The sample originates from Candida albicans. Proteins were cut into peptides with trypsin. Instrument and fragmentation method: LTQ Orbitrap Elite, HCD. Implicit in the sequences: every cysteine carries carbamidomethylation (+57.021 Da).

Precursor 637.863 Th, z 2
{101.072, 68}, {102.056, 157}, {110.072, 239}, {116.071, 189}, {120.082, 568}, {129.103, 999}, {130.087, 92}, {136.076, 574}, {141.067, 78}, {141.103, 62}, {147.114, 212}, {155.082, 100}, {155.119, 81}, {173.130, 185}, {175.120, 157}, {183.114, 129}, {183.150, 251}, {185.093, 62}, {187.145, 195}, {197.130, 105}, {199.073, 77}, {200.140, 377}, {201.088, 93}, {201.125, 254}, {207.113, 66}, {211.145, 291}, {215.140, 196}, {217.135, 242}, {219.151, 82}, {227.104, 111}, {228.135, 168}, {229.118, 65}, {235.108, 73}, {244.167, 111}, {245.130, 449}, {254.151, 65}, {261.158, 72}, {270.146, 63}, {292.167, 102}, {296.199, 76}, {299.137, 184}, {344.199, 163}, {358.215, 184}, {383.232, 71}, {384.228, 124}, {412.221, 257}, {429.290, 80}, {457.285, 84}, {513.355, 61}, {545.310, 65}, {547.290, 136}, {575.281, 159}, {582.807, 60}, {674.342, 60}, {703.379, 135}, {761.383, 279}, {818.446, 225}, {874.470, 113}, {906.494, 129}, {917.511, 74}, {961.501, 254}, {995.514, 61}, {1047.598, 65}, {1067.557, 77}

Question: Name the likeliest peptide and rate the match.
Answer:
1) LPFVPSNLYKP [0.99]

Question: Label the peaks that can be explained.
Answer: 116.071 is y1; 244.167 is y2; 818.446 is y7; 917.511 is y8; 211.145 is b2; 358.215 is b3; 457.285 is b4; 703.379 is y6-H2O; 183.150 is a2; 429.290 is a4; 299.137 is int. PSN; 344.199 is int. PFV; 412.221 is int. PSNL; 120.082 is imm. F; 136.076 is imm. Y

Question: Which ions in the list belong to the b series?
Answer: b2, b3 and b4.

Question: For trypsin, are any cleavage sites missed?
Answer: It has none.